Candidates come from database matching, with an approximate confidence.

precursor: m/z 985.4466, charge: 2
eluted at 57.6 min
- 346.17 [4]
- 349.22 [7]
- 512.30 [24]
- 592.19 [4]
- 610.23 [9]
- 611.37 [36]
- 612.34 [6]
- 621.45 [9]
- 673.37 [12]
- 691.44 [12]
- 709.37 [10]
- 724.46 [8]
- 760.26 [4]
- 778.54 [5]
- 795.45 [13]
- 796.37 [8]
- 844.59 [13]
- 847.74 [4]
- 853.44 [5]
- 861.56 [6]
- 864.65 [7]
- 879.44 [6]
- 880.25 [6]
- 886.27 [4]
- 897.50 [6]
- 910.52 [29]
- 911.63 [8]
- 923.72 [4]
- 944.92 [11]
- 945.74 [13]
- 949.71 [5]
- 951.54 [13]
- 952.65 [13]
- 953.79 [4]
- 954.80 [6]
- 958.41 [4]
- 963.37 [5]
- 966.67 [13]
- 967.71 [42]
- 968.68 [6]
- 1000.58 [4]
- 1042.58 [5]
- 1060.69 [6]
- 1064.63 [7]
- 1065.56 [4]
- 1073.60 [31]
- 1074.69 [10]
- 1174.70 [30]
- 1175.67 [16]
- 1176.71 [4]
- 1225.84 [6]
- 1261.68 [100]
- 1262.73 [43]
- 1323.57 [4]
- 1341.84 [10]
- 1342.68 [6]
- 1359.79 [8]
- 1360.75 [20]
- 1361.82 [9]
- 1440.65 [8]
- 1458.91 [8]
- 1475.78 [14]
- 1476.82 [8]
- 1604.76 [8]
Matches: {"YTTEDVSTYDAIVYDSK": 0.99}
Modified residues: none
Molecular formula: C87H128N18O34
Explained intensity: 66%
Backbone bonds with an ion: 13 of 16
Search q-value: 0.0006
Protein match: ABC-2 type transport system permease protein (SAMN02745229_01064, A0A1M5WLI4)
Protein positions: 352-368
Species: Butyrivibrio fibrisolvens
Observed mass: 1968.879 Da
Stretches of unproven order: Y1-T2, D15-K17
Ions assigned: y3 (349.22), y4 (512.30), y5 (611.37), y6 (724.46), y7 (795.45), y8 (910.52), y9 (1073.60), y10 (1174.70), y11 (1261.68), y12 (1360.75), y13 (1475.78), y14 (1604.76), y15^2 (853.44), b5 (610.23), b6 (709.37), b7 (796.37), b8 (897.50), b12 (1359.79), y15-H2O^2 (844.59), b5-H2O (592.19), b6-H2O (691.44), b8-H2O (879.44), b9-H2O (1042.58), b13-H2O (1440.65), y5+i (612.34), y8+i (911.63), y9+i (1074.69), y10+i (1175.67), y11+i (1262.73), y12+i (1361.82), y13+i (1476.82)

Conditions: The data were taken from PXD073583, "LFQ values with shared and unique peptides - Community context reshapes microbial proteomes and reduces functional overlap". Experimental condition: medium: YCFA medium. The peptides come from proteins digested with trypsin. MS2 fragmentation method: CID. Low-resolution MS/MS; allow 0.5 m/z on fragment masses.